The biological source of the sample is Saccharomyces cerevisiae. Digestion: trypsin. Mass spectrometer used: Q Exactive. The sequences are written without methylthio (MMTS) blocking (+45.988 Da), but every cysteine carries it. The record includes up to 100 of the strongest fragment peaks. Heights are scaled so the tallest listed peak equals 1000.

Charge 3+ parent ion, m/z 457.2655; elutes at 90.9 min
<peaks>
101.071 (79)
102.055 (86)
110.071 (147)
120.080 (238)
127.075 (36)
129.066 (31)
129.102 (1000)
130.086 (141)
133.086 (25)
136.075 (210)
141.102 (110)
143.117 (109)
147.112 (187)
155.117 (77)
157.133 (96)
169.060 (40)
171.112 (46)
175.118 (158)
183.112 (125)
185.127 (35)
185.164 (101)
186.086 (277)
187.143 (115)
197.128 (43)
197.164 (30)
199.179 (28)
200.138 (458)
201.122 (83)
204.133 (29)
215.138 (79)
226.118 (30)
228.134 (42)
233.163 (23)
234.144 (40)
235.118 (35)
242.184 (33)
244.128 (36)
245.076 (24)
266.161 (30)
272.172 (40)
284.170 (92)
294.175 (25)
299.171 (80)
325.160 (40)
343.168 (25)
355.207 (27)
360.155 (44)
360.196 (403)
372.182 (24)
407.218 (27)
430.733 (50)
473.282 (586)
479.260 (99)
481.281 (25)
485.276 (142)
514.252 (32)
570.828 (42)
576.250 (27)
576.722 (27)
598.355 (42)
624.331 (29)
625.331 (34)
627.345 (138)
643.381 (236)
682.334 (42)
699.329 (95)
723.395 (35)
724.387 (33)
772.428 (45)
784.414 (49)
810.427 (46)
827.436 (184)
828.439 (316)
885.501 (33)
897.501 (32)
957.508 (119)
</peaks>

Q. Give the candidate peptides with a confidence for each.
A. IDKQLEGILGQR
Confidence: confident, 99%

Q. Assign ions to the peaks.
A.
mz,ion
175.118,y1+
360.196,y3+
473.282,y4+
643.381,y6+
772.428,y7+
885.501,y8+
485.276,b4+
598.355,b5+
784.414,b7+
897.501,b8+
343.168,y3-NH3+
201.122,a2+
299.171,int. LGQ
101.071,imm. Q
102.055,imm. E

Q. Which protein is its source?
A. Golgi SNAP receptor complex member 1 (GOS1, P38736), residues 46 to 57.

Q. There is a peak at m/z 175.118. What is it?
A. The signal at m/z 175.118 is annotated y1+: the last residue (R), charge 1+.

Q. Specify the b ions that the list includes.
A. b4, b5, b7 and b8.